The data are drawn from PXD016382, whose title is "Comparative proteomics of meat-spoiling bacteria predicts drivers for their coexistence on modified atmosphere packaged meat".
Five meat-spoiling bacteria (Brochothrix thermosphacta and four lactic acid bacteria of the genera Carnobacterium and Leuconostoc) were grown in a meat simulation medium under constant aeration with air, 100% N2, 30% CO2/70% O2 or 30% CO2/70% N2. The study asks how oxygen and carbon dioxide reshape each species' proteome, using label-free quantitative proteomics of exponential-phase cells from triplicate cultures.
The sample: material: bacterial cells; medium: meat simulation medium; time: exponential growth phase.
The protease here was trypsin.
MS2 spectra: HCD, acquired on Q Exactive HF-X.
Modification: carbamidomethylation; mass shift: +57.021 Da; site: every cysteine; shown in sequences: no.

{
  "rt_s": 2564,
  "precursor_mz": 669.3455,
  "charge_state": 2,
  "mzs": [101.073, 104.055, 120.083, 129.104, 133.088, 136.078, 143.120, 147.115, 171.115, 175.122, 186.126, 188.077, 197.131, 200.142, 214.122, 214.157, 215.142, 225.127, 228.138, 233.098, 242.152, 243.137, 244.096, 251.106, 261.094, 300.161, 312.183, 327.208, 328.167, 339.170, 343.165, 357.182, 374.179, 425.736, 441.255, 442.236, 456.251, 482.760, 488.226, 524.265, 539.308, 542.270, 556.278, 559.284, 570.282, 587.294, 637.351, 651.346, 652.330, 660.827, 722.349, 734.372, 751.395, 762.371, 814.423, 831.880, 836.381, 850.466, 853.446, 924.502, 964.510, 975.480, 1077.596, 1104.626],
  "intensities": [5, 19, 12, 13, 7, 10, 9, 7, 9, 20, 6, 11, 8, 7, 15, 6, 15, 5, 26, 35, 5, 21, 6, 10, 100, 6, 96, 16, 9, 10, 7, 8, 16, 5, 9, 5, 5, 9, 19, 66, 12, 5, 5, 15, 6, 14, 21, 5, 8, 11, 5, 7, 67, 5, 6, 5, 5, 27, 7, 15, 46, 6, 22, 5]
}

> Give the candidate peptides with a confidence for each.
1. MEINVNLPDHR (almost certain)

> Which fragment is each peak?
175.122 y1 | 312.183 y2 | 524.265 y4 | 637.351 y5 | 751.395 y6 | 850.466 y7 | 425.736 y7++ | 964.510 y8 | 482.760 y8++ | 1077.596 y9 | 261.094 b2 | 374.179 b3 | 488.226 b4 | 587.294 b5 | 814.423 b7 | 734.372 y6-NH3 | 233.098 a2 | 660.827 precursor-NH3++ | 186.126 internal NV-CO | 200.142 internal IN-CO | 214.122 internal NV | 215.142 internal EI-CO | 225.127 internal EI-H2O | 228.138 internal IN | 243.137 internal EI | 327.208 internal INV | 328.167 internal NVN | 339.170 internal EIN-H2O | 357.182 internal EIN | 441.255 internal INVN | 456.251 internal EINV | 104.055 Imm-M

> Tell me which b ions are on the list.
b2, b3, b4, b5 and b7.

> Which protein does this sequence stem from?
3-dehydroquinate synthase (aroB, A0AAW8RAM8, Carnobacterium divergens), residues 1 to 11.

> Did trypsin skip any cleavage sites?
No.